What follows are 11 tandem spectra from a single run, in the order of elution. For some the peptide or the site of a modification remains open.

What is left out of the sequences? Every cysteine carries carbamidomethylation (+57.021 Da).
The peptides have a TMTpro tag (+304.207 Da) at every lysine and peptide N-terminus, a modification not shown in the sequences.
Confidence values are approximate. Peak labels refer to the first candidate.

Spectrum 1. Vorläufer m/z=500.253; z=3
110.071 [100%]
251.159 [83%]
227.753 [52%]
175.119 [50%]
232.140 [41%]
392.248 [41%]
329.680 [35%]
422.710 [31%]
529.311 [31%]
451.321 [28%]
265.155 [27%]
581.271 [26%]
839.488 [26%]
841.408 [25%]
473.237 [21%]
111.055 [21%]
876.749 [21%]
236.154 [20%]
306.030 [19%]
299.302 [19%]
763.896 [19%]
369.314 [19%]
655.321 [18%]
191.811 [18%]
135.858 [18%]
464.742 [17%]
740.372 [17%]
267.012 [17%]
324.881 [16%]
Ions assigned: no ion series assigned
Suggested sequence: not identified

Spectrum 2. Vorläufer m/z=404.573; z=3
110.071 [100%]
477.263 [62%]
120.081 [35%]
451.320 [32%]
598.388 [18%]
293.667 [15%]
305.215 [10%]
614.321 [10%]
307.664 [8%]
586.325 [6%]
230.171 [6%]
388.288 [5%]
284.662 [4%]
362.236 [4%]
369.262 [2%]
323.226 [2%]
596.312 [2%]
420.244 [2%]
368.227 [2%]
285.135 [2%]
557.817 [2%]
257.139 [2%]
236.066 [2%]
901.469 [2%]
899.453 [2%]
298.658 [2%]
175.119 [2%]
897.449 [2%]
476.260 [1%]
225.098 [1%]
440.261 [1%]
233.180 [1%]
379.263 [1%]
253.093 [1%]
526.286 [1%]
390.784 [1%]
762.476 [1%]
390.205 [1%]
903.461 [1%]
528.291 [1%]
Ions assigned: no ion series assigned
Suggested sequence: no reliable match

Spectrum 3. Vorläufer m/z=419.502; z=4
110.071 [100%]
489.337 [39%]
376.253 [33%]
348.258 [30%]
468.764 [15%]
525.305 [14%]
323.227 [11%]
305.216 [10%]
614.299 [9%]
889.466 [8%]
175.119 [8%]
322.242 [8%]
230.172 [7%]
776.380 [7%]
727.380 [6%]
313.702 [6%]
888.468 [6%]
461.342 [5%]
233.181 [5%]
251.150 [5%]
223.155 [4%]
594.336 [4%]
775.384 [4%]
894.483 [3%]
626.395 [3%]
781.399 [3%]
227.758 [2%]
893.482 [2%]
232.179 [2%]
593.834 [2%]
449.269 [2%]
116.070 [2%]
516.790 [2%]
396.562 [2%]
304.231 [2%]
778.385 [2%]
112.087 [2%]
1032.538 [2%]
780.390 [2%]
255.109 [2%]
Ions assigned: no ion series assigned
Suggested sequence: no reliable match

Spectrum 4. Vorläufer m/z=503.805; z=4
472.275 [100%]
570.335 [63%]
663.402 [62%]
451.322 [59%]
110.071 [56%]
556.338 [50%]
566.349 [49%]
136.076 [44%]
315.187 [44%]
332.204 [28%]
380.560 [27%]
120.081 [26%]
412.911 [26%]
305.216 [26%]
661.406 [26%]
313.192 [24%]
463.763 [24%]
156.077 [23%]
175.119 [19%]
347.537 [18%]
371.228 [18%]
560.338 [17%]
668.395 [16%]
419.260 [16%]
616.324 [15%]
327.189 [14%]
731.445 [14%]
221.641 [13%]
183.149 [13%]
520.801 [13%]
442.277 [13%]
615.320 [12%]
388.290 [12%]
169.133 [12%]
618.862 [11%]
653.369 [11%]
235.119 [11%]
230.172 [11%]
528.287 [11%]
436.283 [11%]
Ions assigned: tag ion (305.216), b5(3+) (315.187), y3(2+) (332.204), b6(3+) (347.537), b7(3+) (380.560), b8(3+) (412.911), y1 (451.322), b5-17(2+) (463.763), b5(2+) (472.275), b6(2+) (520.801), y2 (566.349), b7(2+) (570.335), b8(2+) (618.862), y3 (663.402)
Suggested sequence: RRPNDPVPIPDK [probable]

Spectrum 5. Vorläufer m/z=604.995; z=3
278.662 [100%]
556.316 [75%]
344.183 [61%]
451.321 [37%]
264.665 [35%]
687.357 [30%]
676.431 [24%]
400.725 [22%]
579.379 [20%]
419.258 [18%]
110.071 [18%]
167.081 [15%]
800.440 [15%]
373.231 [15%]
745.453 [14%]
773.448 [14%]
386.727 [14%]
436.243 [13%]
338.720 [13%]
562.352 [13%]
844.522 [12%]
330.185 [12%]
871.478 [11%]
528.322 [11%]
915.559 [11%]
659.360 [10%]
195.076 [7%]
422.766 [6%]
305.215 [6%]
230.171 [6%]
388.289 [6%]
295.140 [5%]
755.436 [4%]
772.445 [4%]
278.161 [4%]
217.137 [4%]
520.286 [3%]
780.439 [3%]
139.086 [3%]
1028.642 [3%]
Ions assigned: no ion series assigned
Suggested sequence: unknown

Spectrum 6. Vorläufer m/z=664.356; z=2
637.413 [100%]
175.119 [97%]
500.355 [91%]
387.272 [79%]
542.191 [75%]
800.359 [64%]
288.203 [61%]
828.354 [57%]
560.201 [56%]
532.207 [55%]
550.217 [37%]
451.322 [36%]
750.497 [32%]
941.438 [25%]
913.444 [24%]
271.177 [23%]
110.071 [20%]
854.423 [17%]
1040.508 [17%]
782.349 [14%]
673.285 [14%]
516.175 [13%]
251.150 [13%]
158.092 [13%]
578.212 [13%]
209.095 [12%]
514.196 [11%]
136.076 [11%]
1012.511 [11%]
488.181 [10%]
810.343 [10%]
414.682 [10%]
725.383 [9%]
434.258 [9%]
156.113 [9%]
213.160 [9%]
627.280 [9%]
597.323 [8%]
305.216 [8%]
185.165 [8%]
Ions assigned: no ion series assigned
Suggested sequence: unknown

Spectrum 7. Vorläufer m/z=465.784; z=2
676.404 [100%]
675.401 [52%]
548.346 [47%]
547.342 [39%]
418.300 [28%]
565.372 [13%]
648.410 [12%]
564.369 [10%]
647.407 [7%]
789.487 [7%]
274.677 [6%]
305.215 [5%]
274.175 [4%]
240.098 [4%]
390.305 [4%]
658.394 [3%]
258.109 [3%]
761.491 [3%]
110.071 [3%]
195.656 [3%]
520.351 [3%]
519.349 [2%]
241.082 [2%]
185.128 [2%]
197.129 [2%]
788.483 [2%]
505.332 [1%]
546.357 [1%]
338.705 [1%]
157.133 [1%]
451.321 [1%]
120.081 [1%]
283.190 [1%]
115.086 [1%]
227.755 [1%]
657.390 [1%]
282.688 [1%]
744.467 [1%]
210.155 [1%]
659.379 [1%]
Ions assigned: no ion series assigned
Suggested sequence: no confident match

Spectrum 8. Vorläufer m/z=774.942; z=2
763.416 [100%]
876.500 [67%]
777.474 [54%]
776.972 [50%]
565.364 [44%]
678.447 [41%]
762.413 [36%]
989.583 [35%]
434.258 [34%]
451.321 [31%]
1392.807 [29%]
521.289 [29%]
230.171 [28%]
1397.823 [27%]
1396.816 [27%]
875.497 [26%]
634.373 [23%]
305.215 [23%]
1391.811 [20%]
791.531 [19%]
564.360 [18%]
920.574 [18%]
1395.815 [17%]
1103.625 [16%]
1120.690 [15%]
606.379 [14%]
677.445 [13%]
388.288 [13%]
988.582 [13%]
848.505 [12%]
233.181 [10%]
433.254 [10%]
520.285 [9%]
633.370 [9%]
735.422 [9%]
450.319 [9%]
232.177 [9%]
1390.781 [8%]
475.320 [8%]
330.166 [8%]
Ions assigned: no ion series assigned
Suggested sequence: no reliable match

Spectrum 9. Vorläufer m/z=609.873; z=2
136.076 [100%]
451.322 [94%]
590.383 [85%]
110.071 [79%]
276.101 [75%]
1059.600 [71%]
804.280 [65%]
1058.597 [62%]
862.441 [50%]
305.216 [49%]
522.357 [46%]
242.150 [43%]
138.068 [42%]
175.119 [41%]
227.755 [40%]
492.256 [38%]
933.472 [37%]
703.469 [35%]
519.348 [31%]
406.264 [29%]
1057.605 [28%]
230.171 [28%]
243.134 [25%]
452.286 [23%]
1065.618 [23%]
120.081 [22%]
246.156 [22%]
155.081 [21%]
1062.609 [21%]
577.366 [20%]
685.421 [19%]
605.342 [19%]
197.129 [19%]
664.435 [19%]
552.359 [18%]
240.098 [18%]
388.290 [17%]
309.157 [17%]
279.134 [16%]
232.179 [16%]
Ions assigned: no ion series assigned
Suggested sequence: not identified

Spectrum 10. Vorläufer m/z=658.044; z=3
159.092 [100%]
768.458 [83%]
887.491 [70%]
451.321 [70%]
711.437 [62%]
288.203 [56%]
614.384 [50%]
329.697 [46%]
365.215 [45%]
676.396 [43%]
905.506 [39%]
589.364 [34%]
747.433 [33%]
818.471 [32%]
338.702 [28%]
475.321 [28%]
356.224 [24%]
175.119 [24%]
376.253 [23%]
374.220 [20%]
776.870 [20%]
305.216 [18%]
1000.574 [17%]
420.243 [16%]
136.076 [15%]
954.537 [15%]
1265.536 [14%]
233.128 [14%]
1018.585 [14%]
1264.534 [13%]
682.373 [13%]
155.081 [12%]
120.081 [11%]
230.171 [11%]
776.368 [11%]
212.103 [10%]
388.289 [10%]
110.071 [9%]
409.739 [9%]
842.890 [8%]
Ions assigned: no ion series assigned
Suggested sequence: unknown

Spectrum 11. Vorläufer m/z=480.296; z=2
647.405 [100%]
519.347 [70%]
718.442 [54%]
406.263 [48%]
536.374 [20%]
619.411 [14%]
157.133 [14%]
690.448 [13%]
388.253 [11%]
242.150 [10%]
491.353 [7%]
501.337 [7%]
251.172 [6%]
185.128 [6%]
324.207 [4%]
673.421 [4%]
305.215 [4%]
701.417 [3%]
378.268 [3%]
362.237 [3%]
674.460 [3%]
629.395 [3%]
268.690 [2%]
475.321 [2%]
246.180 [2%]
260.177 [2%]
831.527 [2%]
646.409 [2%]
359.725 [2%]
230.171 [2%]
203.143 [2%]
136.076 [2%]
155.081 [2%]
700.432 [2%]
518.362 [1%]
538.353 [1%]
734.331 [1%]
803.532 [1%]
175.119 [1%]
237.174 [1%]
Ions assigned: no ion series assigned
Suggested sequence: no confident match

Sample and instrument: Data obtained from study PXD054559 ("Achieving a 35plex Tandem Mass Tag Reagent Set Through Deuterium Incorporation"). Taxonomy: Homo sapiens. Sample details: material: cells. Proteins were subjected to digestion with trypsin. Fragment ions were generated by HCD.